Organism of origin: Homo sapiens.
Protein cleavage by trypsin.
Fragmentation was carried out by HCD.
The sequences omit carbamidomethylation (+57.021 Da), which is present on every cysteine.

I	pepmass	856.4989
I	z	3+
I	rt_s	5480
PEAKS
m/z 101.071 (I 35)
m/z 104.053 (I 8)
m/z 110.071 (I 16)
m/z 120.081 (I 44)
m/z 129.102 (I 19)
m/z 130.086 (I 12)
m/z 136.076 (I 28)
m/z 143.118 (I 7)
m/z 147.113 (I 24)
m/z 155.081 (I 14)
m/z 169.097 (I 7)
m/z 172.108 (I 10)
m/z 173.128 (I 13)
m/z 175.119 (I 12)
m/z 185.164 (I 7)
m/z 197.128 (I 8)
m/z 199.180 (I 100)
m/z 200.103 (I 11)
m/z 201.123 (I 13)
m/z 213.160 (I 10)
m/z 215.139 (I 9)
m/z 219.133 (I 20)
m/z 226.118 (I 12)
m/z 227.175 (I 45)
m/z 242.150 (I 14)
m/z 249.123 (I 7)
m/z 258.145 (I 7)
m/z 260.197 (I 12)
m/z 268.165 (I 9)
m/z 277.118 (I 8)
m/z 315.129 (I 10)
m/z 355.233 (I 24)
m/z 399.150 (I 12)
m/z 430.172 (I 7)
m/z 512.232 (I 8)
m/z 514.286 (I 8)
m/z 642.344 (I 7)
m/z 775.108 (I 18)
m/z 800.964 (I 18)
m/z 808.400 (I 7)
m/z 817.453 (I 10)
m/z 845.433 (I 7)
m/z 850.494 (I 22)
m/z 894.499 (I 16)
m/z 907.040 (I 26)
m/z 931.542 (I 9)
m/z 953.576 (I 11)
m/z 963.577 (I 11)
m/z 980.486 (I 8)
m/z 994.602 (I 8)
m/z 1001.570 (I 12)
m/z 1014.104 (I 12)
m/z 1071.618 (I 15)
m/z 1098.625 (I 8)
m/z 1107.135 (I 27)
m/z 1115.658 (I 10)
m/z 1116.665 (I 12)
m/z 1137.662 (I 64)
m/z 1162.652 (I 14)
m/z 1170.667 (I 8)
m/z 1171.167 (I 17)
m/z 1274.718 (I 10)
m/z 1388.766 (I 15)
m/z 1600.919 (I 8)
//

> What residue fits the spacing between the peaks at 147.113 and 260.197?
Measured gap 113.084 versus residue mass 113.084: a match to leucine or isoleucine (L/I).

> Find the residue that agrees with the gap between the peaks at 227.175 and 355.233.
A residue mass of 128.059, that of glutamine (Q), matches the observed gap of 128.058.

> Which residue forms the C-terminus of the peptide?
Lysine (K).

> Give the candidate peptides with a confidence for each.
{"LIQADTLLVLVNHPSPAIQQGVIK": "very strong, 99%"}

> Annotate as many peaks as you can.
- 147.113: y1
- 260.197: y2
- 953.576: y9
- 1137.662: y11
- 1274.718: y12
- 1388.766: y13
- 1600.919: y15
- 800.964: y15²⁺
- 850.494: y16²⁺
- 907.040: y17²⁺
- 963.577: y18²⁺
- 1014.104: y19²⁺
- 1071.618: y20²⁺
- 1107.135: y21²⁺
- 1171.167: y22²⁺
- 227.175: b2
- 355.233: b3
- 642.344: b6
- 129.102: y1-H2O
- 130.086: y1-NH3
- 1098.625: y21-NH3²⁺
- 1162.652: y22-NH3²⁺
- 199.180: a2
- 169.097: internal PA
- 172.108: internal QA-CO
- 185.164: internal LV-CO
- 197.128: internal TL-H2O
- 200.103: internal QA
- 213.160: internal LV
- 215.139: internal TL
- 242.150: internal IQ
- 315.129: internal QAD
- 101.071: immonium Q
- 110.071: immonium H

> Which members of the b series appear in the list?
b2, b3 and b6.

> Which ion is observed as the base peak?
m/z 199.180 is labelled a2, which refers to the first 2 residues (LI), charge 1+, minus CO.